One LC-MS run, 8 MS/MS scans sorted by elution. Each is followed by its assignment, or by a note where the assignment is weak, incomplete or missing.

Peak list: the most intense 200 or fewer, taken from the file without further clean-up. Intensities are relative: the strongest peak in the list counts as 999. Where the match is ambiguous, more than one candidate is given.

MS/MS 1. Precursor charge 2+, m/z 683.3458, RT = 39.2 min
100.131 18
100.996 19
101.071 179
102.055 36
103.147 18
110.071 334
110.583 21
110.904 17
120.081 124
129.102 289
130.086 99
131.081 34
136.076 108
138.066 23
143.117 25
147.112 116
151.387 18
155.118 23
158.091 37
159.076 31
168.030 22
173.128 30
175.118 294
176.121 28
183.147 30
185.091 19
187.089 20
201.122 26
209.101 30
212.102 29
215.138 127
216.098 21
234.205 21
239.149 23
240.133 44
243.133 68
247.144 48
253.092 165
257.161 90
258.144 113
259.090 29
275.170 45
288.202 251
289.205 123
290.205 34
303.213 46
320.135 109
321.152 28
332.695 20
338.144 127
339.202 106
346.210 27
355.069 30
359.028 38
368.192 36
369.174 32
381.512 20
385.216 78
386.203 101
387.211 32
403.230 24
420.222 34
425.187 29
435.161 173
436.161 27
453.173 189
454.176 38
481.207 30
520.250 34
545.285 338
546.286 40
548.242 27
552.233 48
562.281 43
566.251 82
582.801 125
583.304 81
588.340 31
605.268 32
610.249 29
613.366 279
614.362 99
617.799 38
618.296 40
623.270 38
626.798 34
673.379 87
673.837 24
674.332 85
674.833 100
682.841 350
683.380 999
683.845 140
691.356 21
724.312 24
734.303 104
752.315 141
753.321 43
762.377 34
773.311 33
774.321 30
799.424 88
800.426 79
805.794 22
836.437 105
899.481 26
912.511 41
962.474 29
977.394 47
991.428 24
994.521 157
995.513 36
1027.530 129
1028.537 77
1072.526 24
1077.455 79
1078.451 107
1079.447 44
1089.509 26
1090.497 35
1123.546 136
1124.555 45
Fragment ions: {"147.112": "y1 +K", "275.170": "y2 +Q", "403.230": "y3 +Q", "613.366": "y5 +PL", "799.424": "y7 +GE", "912.511": "y8 +I", "1027.530": "y9 +D", "582.801": "y10++ +H", "338.144": "b3 +EAH", "453.173": "b4 +D", "566.251": "b5 +I", "623.270": "b6 +G", "752.315": "b7 +E", "425.187": "b8++ +P", "962.474": "b9 +L", "1090.497": "b10 +Q", "129.102": "y1-H2O", "130.086": "y1-NH3", "257.161": "y2-H2O", "258.144": "y2-NH3", "385.216": "y3-H2O", "386.203": "y3-NH3", "320.135": "b3-H2O", "435.161": "b4-H2O", "548.242": "b5-H2O", "605.268": "b6-H2O", "734.303": "b7-H2O", "102.055": "a1", "673.837": "prec-H2O++", "674.332": "prec-NH3++", "682.841": "prec++", "339.202": "int PLQ", "101.071": "imm. Q", "110.071": "imm. H", "436.161": "b4-H2O iso1", "454.176": "b4 iso1", "583.304": "y10++ iso1", "674.833": "prec-NH3++ iso1", "753.321": "b7 iso1", "800.426": "y7 iso1", "1028.537": "y9 iso1"}
Candidate peptides:
1) EAHDIGEPLQQK with an M+1 precursor | 0.99
Bond coverage: 10 of 11
Residues whose order the peaks leave open: E1-A2

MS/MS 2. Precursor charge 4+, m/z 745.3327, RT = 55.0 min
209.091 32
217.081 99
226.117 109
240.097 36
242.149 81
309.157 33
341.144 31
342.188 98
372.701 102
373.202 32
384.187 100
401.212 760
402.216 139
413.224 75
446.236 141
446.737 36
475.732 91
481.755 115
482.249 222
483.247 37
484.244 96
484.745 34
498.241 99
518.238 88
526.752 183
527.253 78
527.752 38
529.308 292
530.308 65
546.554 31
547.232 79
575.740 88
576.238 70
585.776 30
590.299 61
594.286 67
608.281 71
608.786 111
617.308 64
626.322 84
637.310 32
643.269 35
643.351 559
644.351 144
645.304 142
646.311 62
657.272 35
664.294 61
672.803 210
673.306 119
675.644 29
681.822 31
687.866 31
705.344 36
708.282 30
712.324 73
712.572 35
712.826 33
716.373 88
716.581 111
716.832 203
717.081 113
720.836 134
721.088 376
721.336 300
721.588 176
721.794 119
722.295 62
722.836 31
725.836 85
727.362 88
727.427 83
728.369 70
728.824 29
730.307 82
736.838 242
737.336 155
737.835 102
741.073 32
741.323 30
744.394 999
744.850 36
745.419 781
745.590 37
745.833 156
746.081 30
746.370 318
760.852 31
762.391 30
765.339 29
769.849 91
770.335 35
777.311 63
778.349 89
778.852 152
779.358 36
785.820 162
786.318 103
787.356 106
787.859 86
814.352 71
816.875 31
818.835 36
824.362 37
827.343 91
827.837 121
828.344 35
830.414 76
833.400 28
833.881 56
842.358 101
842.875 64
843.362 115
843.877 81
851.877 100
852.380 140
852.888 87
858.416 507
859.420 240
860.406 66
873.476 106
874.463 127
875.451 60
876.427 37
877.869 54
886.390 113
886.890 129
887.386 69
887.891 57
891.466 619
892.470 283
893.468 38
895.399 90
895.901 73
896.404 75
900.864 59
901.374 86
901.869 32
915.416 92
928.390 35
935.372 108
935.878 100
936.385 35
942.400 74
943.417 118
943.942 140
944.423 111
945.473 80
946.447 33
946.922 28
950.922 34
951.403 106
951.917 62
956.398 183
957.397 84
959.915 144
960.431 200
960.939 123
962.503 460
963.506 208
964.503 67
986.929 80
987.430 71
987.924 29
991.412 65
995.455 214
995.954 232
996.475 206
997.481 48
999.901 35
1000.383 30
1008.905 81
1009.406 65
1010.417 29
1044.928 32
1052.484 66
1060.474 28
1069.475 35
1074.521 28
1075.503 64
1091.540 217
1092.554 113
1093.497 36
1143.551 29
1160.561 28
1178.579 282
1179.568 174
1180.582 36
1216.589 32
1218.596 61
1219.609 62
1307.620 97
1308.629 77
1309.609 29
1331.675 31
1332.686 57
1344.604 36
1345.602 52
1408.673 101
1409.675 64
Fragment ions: {"401.212": "y3 +PER", "529.308": "y4 +K", "643.351": "y5 +N", "372.701": "y6++ +T", "891.466": "y7 +F", "446.236": "y7++", "962.503": "y8 +A", "481.755": "y8++", "1091.540": "y9 +E", "1178.579": "y10 +S", "1307.620": "y11 +E", "1408.673": "y12 +T", "943.417": "y16++", "342.188": "b3 +ANR", "413.224": "b4 +A", "842.358": "b7 +S(ph)YV", "956.398": "b8 +N", "547.232": "b9++ +H", "575.740": "b10++ +G", "657.272": "b11++ +Y", "721.794": "b12++ +E", "785.820": "b13++ +Q", "900.864": "b15++ +TE", "1008.905": "b17++ +SE", "384.187": "y3-NH3", "626.322": "y5-NH3", "727.362": "y6-NH3", "945.473": "y8-NH3", "1074.521": "y9-NH3", "1160.561": "y10-H2O", "1060.474": "y18-NH3++", "482.249": "b5-H3PO4", "645.304": "b6-H3PO4", "858.416": "b8-H3PO4", "498.241": "b9-H3PO4++", "1052.484": "b10-H3PO4", "526.752": "b10-H3PO4++", "608.281": "b11-H3PO4++", "1344.604": "b12-H3PO4", "672.803": "b12-H3PO4++", "736.838": "b13-H3PO4++", "777.311": "b13-NH3++", "787.356": "b14-H3PO4++", "827.343": "b14-H2O++", "827.837": "b14-NH3++", "851.877": "b15-H3PO4++", "895.399": "b16-H3PO4++", "935.372": "b16-H2O++", "959.915": "b17-H3PO4++", "999.901": "b17-H2O++", "1000.383": "b17-NH3++", "720.836": "prec-H3PO4++++", "741.073": "prec-NH3++++", "217.081": "int ES", "373.202": "y6++ iso1", "402.216": "y3 iso1", "446.737": "y7++ iso1", "527.253": "b10-H3PO4++ iso1", "527.752": "b10-H3PO4++ iso2", "530.308": "y4 iso1", "576.238": "b10++ iso1", "644.351": "y5 iso1", "646.311": "b6-H3PO4 iso1", "673.306": "b12-H3PO4++ iso1", "721.088": "prec-H3PO4++++ iso1", "721.336": "prec-H3PO4++++ iso2", "721.588": "prec-H3PO4++++ iso3", "722.295": "b12++ iso1", "728.369": "y6-NH3 iso1", "737.336": "b13-H3PO4++ iso1", "737.835": "b13-H3PO4++ iso2", "741.323": "prec-NH3++++ iso1", "786.318": "b13++ iso1", "787.859": "b14-H3PO4++ iso1", "828.344": "b14-NH3++ iso1", "852.380": "b15-H3PO4++ iso1", "852.888": "b15-H3PO4++ iso2", "859.420": "b8-H3PO4 iso1", "892.470": "y7 iso1", "893.468": "y7 iso2", "895.901": "b16-H3PO4++ iso1", "896.404": "b16-H3PO4++ iso2", "935.878": "b16-H2O++ iso1", "936.385": "b16-H2O++ iso2", "957.397": "b8 iso1", "963.506": "y8 iso1", "964.503": "y8 iso2", "1009.406": "b17++ iso1", "1308.629": "y11 iso1", "1345.602": "b12-H3PO4 iso1", "1409.675": "y12 iso1"}
Candidate peptides:
1) ANRAS(ph)YVNHGYEQTESEAFTNKPER | 0.99
Error: +0.8 ppm
Bond coverage: 18 of 24
Source protein: Uncharacterized protein (MEDL_67602, A0A8S3VHP3)
Residues whose order the peaks leave open: A1-R3, S5-V7, P23-R25

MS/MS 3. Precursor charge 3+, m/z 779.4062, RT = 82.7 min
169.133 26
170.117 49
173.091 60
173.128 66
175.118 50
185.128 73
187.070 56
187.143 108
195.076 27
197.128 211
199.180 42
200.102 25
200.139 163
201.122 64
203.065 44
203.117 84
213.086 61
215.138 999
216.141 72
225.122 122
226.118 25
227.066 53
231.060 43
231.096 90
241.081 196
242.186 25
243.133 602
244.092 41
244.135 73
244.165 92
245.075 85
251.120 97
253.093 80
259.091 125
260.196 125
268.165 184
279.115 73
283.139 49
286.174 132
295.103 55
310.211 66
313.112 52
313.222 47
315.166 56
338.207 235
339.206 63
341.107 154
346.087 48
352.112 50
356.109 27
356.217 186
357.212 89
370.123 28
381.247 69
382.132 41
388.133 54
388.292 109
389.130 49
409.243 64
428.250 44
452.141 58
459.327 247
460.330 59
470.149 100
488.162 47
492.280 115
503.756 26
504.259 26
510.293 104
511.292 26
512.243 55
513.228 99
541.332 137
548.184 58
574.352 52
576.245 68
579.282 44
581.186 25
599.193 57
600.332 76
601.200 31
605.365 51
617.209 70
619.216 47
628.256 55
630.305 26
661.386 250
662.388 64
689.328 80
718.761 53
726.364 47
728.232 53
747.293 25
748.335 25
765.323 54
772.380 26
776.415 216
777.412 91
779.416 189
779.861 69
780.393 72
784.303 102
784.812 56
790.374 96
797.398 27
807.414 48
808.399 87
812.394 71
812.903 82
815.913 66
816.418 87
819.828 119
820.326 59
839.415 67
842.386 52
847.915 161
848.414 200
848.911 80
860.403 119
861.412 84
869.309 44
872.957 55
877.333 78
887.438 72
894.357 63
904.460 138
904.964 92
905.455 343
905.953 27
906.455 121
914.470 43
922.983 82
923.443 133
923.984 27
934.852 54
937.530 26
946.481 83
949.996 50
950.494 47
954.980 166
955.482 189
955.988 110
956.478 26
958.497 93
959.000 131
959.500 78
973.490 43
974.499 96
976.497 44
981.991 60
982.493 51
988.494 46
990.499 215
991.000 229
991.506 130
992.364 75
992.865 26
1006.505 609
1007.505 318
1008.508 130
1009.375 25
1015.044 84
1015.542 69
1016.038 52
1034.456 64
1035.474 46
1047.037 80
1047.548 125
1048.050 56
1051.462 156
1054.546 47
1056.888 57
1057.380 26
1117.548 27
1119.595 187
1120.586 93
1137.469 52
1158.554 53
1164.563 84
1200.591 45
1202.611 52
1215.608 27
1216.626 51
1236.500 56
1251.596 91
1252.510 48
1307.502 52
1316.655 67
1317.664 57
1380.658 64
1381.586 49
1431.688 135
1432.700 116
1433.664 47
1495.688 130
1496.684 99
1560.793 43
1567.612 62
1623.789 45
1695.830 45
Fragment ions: {"260.196": "y2 +LK", "388.292": "y3 +K", "459.327": "y4 +A", "574.352": "y5 +D", "661.386": "y6 +S", "776.415": "y7 +D", "905.455": "y8 +E", "1006.505": "y9 +T", "503.756": "y9++", "1119.595": "y10 +I", "1380.658": "y12 +NM(ox)", "1495.688": "y13 +D", "1623.789": "y14 +K", "812.394": "y14++", "847.915": "y15++ +A", "904.460": "y16++ +I", "954.980": "y17++ +T", "990.499": "y18++ +A", "1047.037": "y19++ +L", "243.133": "b2 +EL", "356.217": "b3 +L", "1216.626": "b11", "242.186": "y2-H2O", "887.438": "y8-H2O", "988.494": "y9-H2O", "1431.688": "y13-CH4SO", "780.393": "y14-CH4SO++", "815.913": "y15-CH4SO++", "922.983": "y17-CH4SO++", "958.497": "y18-CH4SO++", "981.991": "y18-NH3++", "1015.044": "y19-CH4SO++", "225.122": "b2-H2O", "338.207": "b3-H2O", "409.243": "b4-H2O", "510.293": "b5-H2O", "937.530": "b9-H2O", "215.138": "a2", "173.091": "int AT", "185.128": "int LA", "187.070": "int DA", "200.139": "int AK", "203.065": "int DS", "213.086": "int TE-H2O", "227.066": "int ED-H2O", "231.096": "int TE", "245.075": "int ED", "268.165": "int LAT-H2O", "286.174": "int LAT", "313.222": "int IAK", "315.166": "int AKD", "357.212": "int ATIA", "389.130": "int DSDA", "428.250": "int IAKD", "216.141": "a2 iso1", "244.135": "b2 iso1", "460.330": "y4 iso1", "504.259": "y9++ iso1", "511.292": "b5-H2O iso1", "662.388": "y6 iso1", "777.412": "y7 iso1", "816.418": "y15-CH4SO++ iso1", "848.414": "y15++ iso1", "848.911": "y15++ iso2", "904.964": "y16++ iso1", "906.455": "y8 iso1", "955.482": "y17++ iso1", "955.988": "y17++ iso2", "959.000": "y18-CH4SO++ iso1", "959.500": "y18-CH4SO++ iso2", "982.493": "y18-NH3++ iso1", "991.000": "y18++ iso1", "991.506": "y18++ iso2", "1007.505": "y9 iso1", "1008.508": "y9 iso2", "1015.542": "y19-CH4SO++ iso1", "1016.038": "y19-CH4SO++ iso2", "1047.548": "y19++ iso1", "1048.050": "y19++ iso2", "1432.700": "y13-CH4SO iso1", "1496.684": "y13 iso1"}
Candidate peptides:
1) ELLATIAKDNM(ox)ITEDSDAKLK with an M+1 precursor | 0.99
Bond coverage: 17 of 20
Residues whose order the peaks leave open: E1-L2, N10-M11, L20-K21

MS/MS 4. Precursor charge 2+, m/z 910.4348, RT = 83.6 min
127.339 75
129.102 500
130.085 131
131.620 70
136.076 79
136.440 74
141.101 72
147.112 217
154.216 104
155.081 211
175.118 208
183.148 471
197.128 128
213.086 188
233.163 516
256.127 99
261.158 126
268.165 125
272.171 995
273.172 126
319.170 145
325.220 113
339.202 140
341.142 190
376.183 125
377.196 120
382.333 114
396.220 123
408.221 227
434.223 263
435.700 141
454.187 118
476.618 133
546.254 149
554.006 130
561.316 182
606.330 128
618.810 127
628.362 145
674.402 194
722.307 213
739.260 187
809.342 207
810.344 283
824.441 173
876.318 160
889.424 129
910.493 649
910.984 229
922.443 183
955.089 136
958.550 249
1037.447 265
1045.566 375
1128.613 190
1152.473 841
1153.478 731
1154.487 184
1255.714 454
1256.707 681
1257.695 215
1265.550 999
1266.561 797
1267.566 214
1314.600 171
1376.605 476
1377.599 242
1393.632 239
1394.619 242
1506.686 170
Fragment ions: {"147.112": "y1 +K", "377.196": "y3 +TE", "434.223": "y4 +G", "722.307": "y6 +C(cam)Q", "809.342": "y7 +S", "922.443": "y8 +L", "1037.447": "y9 +D", "1152.473": "y10 +D", "1265.550": "y11 +L", "1393.632": "y12 +Q", "1506.686": "y13 +I", "129.102": "y1-H2O", "130.085": "y1-NH3", "1376.605": "y12-NH3", "408.221": "b5-H2O", "256.127": "int TGP", "268.165": "int GPI", "339.202": "int PIQ", "396.220": "int GPIQ", "810.344": "y7 iso1", "1153.478": "y10 iso1", "1154.487": "y10 iso2", "1266.561": "y11 iso1", "1267.566": "y11 iso2", "1377.599": "y12-NH3 iso1"}
Candidate peptides:
1) GTGPIQLDDLSC(cam)QGTEK with an M+1 precursor | 0.99
Bond coverage: 11 of 16
Source protein: Soluble scavenger receptor cysteine-rich domain-containing protein SSC5D,Neurotrypsin (MEDL_49988, A0A8S3TVN9)
Residues whose order the peaks leave open: G1-P4, C12-Q13, T15-E16

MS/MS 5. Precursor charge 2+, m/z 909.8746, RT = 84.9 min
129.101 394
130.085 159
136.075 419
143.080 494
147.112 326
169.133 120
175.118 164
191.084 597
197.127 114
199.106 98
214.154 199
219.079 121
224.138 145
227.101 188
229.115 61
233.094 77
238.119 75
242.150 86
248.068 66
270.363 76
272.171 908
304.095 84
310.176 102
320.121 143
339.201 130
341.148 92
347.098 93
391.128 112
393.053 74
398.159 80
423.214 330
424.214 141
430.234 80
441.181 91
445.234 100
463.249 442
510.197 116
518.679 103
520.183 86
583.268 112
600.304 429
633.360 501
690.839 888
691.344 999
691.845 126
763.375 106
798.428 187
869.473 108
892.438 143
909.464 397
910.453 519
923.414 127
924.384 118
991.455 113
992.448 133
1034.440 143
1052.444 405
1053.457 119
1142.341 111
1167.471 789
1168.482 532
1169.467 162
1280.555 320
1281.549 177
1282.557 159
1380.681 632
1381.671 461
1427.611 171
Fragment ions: {"147.112": "y1 +K", "463.249": "y5", "600.304": "y6 +H", "763.375": "y7 +Y", "923.414": "y8 +C(cam)", "1052.444": "y9 +E", "1167.471": "y10 +D", "1280.555": "y11 +L", "1427.611": "y12 +F", "219.079": "b2 +SM", "391.128": "b4 +GD", "129.101": "y1-H2O", "130.085": "y1-NH3", "445.234": "y5-H2O", "1034.440": "y9-H2O", "520.183": "b5-H2O", "191.084": "a2", "304.095": "int MGD", "320.121": "int GDF", "136.075": "imm. Y", "1168.482": "y10 iso1", "1281.549": "y11 iso1", "1282.557": "y11 iso2"}
Candidate peptides:
1) SMGDFLDEC(cam)YHGTSAK with an M+1 precursor | 0.99
Bond coverage: 10 of 15
Source protein: Uncharacterized protein (MEDL_56163, A0A8S3UCR0)
Residues whose order the peaks leave open: S1-M2, G3-D4, G12-A15

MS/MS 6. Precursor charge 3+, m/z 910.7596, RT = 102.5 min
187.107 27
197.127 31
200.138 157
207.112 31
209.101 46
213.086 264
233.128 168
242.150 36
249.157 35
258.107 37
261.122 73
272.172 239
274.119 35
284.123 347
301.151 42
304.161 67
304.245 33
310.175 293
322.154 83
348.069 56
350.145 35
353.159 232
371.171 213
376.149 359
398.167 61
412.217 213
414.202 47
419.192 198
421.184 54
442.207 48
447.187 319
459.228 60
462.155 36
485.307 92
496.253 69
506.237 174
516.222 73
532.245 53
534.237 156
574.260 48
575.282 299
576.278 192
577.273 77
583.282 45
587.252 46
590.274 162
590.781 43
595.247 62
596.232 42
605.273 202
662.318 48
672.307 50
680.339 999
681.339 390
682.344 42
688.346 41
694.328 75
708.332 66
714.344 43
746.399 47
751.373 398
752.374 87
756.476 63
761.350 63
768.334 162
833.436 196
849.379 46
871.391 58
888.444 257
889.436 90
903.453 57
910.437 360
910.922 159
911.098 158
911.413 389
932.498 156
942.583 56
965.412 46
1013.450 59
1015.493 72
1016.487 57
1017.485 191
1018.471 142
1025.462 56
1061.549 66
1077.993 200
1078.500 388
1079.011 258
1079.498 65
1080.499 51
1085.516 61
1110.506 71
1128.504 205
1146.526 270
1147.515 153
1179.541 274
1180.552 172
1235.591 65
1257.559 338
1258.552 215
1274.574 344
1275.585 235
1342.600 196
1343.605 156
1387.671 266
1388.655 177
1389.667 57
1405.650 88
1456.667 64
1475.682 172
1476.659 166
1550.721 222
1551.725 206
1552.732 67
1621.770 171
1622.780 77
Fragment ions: {"310.175": "y2 +YK", "496.253": "y3 +W", "583.282": "y4 +S", "680.339": "y5 +P", "751.373": "y6 +A", "888.444": "y7 +H", "1017.485": "y8 +E", "1146.526": "y9 +E", "1274.574": "y10 +Q", "1387.671": "y11 +I", "694.328": "y11++", "1550.721": "y12 +Y", "1621.770": "y13 +A", "1077.993": "y17++", "261.122": "b2 +YP", "376.149": "b3 +D", "447.187": "b4 +A", "575.282": "b5 +K", "1179.541": "b10", "590.274": "b10++", "1342.600": "b11 +Y", "1025.462": "b17++", "662.318": "y5-H2O", "1128.504": "y9-H2O", "1257.559": "y10-NH3", "233.128": "a2", "419.192": "a4", "200.138": "int AK", "209.101": "int HA", "213.086": "int PD", "242.150": "int IQ", "258.107": "int QE", "274.119": "int SW", "284.123": "int PDA", "353.159": "int PSW-H2O", "371.171": "int PSW", "398.167": "int YAY", "412.217": "int PDAK", "421.184": "int WYA", "442.207": "int APSW", "605.273": "int PSWYA", "768.334": "int PSWYAY", "590.781": "b10++ iso1", "681.339": "y5 iso1", "682.344": "y5 iso2", "752.374": "y6 iso1", "1078.500": "y17++ iso1", "1079.011": "y17++ iso2", "1180.552": "b10 iso1", "1258.552": "y10-NH3 iso1", "1275.585": "y10 iso1", "1343.605": "b11 iso1", "1551.725": "y12 iso1", "1552.732": "y12 iso2", "1622.780": "y13 iso1"}
Candidate peptides:
1) YPDAKPSWYAYIQEEHAPSWYK with an M+1 precursor | 0.99
Bond coverage: 16 of 21
Residues whose order the peaks leave open: Y1-P2, P6-Y9, Y21-K22

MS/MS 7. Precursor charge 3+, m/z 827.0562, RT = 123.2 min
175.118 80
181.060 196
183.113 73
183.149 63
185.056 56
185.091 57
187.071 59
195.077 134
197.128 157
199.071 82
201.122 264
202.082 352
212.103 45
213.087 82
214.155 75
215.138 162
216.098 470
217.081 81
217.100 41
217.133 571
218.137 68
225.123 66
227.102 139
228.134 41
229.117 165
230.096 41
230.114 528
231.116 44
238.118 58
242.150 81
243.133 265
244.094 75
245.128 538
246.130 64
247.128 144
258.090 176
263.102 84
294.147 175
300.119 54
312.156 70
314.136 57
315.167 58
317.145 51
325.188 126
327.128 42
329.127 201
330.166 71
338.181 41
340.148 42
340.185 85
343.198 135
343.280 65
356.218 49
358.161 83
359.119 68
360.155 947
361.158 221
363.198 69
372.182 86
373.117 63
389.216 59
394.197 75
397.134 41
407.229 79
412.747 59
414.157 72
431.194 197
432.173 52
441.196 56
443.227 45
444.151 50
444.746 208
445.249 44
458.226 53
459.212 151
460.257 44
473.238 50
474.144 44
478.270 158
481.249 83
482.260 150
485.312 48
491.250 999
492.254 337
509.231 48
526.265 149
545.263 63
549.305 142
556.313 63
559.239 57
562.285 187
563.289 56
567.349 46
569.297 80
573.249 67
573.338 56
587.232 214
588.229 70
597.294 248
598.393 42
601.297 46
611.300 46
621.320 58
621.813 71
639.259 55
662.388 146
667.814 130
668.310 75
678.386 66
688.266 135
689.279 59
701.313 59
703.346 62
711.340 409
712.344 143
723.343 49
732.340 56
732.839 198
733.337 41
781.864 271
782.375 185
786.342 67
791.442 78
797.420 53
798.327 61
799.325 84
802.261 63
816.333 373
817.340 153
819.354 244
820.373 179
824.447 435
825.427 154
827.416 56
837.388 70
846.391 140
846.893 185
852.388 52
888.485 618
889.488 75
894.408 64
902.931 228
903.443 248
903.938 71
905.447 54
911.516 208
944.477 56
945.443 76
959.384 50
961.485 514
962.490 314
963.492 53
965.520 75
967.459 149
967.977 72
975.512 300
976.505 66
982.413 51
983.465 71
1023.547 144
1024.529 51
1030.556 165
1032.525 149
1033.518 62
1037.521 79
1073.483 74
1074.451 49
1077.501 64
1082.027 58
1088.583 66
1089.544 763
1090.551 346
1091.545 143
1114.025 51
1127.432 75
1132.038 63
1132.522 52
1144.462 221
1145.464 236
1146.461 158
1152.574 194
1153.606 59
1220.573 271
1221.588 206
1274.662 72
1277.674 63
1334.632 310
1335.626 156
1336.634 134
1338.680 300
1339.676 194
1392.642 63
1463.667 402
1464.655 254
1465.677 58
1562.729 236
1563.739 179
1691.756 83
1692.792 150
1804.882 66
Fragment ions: {"175.118": "y1 +R", "363.198": "y3 +TS", "526.265": "y4 +Y", "597.294": "y5 +A", "711.340": "y6 +N", "961.485": "y8 +HL", "481.249": "y8++", "1032.525": "y9 +A", "1089.544": "y10 +G", "1220.573": "y11 +M", "1334.632": "y12 +N", "667.814": "y12++", "1463.667": "y13 +E", "732.340": "y13++", "1562.729": "y14 +V", "781.864": "y14++", "1691.756": "y15 +E", "846.391": "y15++", "1804.882": "y16 +L", "902.931": "y16++", "967.459": "y17++ +E", "1132.038": "y20++ +TDL", "216.098": "b2 +SQ", "317.145": "b3 +T", "432.173": "b4 +D", "545.263": "b5 +L", "245.128": "y2-NH3", "509.231": "y4-NH3", "723.343": "y13-H2O++", "837.388": "y15-H2O++", "894.408": "y16-NH3++", "199.071": "b2-NH3", "300.119": "b3-NH3", "414.157": "b4-H2O", "819.354": "b15-NH3++", "312.156": "int TDL-H2O", "330.166": "int TDL", "340.148": "int DLE-H2O", "356.218": "int LEL", "358.161": "int DLE", "458.226": "int QTDL", "217.100": "b2 iso1", "246.130": "y2-NH3 iso1", "668.310": "y12++ iso1", "712.344": "y6 iso1", "732.839": "y13++ iso1", "733.337": "y13++ iso2", "846.893": "y15++ iso1", "962.490": "y8 iso1", "963.492": "y8 iso2", "1090.551": "y10 iso1", "1091.545": "y10 iso2", "1335.626": "y12 iso1", "1336.634": "y12 iso2", "1563.739": "y14 iso1"}
Candidate peptides:
1) SQTDLELEVENMGAHLNAYTSR with an M+1 precursor | 0.99
Bond coverage: 18 of 21
Residues whose order the peaks leave open: S1-Q2, H15-L16, T20-S21

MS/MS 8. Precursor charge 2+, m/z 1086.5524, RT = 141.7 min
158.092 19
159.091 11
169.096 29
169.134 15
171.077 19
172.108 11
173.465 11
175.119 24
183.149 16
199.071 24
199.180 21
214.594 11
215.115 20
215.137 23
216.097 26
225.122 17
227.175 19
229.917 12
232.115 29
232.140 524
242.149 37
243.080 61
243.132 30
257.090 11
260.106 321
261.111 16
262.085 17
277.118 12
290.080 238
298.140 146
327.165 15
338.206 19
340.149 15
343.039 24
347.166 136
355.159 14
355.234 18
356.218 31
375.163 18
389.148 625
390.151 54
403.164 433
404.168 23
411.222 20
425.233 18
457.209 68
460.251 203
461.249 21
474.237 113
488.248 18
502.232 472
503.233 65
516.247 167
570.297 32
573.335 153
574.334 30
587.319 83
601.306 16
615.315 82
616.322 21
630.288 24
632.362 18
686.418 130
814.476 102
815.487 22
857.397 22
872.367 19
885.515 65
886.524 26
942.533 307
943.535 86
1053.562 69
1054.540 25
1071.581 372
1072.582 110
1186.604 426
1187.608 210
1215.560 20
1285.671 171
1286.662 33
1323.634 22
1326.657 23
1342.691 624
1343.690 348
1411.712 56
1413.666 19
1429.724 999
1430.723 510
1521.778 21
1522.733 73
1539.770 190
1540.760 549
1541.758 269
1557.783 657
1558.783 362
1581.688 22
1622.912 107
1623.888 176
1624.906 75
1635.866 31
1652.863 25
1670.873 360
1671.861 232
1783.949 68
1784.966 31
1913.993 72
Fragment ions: nothing assigned
Candidate peptides: unidentified

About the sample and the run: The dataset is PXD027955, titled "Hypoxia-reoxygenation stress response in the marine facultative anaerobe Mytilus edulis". Source organism: Mytilus edulis. The study tests how isolated mitochondria of the blue mussel respond to acute hypoxia-reoxygenation stress (10 min anoxia then 15 min reoxygenation) compared with normoxic controls. Enriched mitochondrial phosphoproteins were analysed by label-free LC-MS/MS in five biological replicates per condition. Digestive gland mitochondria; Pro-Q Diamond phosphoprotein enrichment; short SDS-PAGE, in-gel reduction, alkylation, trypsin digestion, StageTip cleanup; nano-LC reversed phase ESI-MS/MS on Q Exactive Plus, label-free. The sample: material: digestive gland mitochondria; extract: phosphoprotein enrichment; treatment: hypoxia-reoxygenation (10 min anoxia, 15 min reoxygenation). Digestion was done with trypsin.